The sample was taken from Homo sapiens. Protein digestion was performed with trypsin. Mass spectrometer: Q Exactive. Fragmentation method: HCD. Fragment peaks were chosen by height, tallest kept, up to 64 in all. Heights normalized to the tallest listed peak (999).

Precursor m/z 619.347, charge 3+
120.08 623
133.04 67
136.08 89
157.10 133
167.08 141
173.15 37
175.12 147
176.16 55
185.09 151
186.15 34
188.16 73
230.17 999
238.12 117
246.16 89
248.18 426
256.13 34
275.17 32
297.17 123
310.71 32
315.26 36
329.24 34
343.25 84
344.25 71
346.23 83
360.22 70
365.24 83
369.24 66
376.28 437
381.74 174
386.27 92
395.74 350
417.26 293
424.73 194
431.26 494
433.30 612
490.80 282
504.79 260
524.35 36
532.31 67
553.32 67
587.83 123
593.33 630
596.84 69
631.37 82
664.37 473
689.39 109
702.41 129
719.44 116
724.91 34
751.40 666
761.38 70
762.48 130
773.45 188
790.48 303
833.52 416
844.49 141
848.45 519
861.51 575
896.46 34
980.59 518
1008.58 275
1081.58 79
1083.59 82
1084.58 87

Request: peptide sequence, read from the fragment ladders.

Precursor record: m/z 619.347 | charge 3+ | neutral mass 1855.019 Da.

The y ions, taken from the C-terminus, build up from water plus a proton (19.018):
y1 376.28: +357.26 = K(+229.16)
y2 433.30: +57.02 = G
y3 593.33: +160.03 = C(+57.02)
y4 664.37: +71.04 = A
y5 751.40: +87.03 = S
y6 848.45: +97.05 = P
Intact peptide (MH+) less the final y ion: 1007.58 = a gap that this step does not resolve

With a proton (1.007) as the starting point, the b ladder from the N-terminus reads:
b1 386.27: +385.26 = R with the terminal +229.16
b? 719.44: +333.17 = a gap that this step does not resolve
b? 790.48: +71.04 = A
b? 861.51: +71.03 = A
b? 1008.58: +147.07 = F

From these steps alone: [TMT6plex]-R<333.17>AAFPSAC[Carbamidomethyl]GK[TMT6plex].

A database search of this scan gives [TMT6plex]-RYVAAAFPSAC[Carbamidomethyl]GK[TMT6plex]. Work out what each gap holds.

333.17 = YVA (calculated 333.169)
The peptide's calculated mass is 1855.018 Da.

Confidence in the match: confident
Annotation:
  376.28 y1
  433.30 y2
  593.33 y3
  297.17 y3++
  664.37 y4
  751.40 y5
  848.45 y6
  424.73 y6++
  386.27 b1
  275.17 b2++
  719.44 b4
  360.22 b4++
  790.48 b5
  395.74 b5++
  861.51 b6
  431.26 b6++
  1008.58 b7
  504.79 b7++
  553.32 b8++
  596.84 b9++
  532.31 b2-NH3
  631.37 b3-NH3
  702.41 b4-NH3
  773.45 b5-NH3
  844.49 b6-NH3
  587.83 b9-H2O++
  762.48 a5
  833.52 a6
  980.59 a7
  157.10 int(PS-CO)
  167.08 int(PS-H2O)
  185.09 int(PS)
  238.12 int(PSA-H2O)
  256.13 int(PSA)
  120.08 immonium F
  133.04 immonium C(cam)
  136.08 immonium Y
  230.17 tag ion